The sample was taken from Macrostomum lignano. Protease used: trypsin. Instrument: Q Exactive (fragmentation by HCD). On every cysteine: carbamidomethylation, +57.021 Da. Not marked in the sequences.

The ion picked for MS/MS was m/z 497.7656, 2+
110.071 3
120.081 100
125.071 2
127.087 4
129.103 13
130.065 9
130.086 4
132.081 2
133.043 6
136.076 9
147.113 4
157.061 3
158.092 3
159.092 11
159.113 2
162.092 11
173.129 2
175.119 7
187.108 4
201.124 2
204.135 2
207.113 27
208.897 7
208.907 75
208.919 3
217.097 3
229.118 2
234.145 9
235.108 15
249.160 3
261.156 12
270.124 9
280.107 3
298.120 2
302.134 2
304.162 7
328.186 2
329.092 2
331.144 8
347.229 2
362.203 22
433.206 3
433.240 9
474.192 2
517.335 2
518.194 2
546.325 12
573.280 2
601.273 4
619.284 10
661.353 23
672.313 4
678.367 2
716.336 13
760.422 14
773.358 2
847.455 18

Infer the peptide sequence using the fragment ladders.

The precursor has m/z 497.7656 and charge 2+, which gives a neutral mass of 993.517 Da.

The y series is read from the C-terminus and starts from water plus a proton (19.018):
y1 147.113: +128.095 = K
y2 204.135: +57.022 = G
y3 261.156: +57.021 = G
y4 362.203: +101.047 = T
y5 433.240: +71.037 = A
y6 546.325: +113.085 = L/I
y7 661.353: +115.028 = D
y8 760.422: +99.069 = V
y9 847.455: +87.033 = S
From the end of the y ladder to the whole peptide (MH+): 147.07 = F

This spectrum was matched to FSVDLATGGK, which has a computed mass of 993.513 Da. Telling L from I takes more than these masses.

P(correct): 99%
Annotation: 120.081 (F immonium), 129.103 (y1-H2O), 130.086 (y1-NH3), 147.113 (y1), 187.108 (y2-NH3), 201.124 (int. DL-CO), 204.135 (y2), 207.113 (a2), 217.097 (b2-H2O), 229.118 (int. DL), 235.108 (b2), 261.156 (y3), 302.134 (int. SVD), 328.186 (int. VDL), 362.203 (y4), 433.240 (y5), 546.325 (y6), 661.353 (y7), 760.422 (y8), 847.455 (y9)